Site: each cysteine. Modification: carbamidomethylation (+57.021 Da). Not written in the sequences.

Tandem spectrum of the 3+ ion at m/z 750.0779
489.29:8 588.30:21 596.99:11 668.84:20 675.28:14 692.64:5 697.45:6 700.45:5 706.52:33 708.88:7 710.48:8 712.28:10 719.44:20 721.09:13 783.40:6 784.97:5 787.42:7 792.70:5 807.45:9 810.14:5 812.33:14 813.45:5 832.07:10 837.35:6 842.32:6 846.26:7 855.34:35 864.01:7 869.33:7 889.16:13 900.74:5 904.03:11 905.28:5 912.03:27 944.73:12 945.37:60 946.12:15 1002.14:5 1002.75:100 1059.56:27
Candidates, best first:
1. DKPISASIPQSSSIEHVLNIL (fairly high, 90%)
PTMs: none
Formula: C99H166N26O33
Intensity explained: 48%
Bond coverage: 5 of 20
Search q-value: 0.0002
Protein: Serine/threonine-protein phosphatase 2A activator 2 (rrd2, Q9P7H4)
Protein positions: 48-68
Precursor neutral mass: 2247.212 Da
Fragment ions: y7 (837.35), b8 (812.33), b14 2+ (706.52), b18 2+ (945.37), b19 2+ (1002.75), b19 3+ (668.84), b20 2+ (1059.56), b14-H2O 2+ (697.45), b17 2+ or y17-H2O 2+ (889.16), b8 isotope (813.45)

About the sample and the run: Sample from Schizosaccharomyces pombe OY26. Experimental condition: strain: oy26; material: whole cell lysate; extract: in-gel digest with AspN. Peptides were generated by digestion with Asp-N. Spectra were recorded on LTQ Orbitrap Elite using CID fragmentation. Fragment m/z values are accurate only to about 0.5.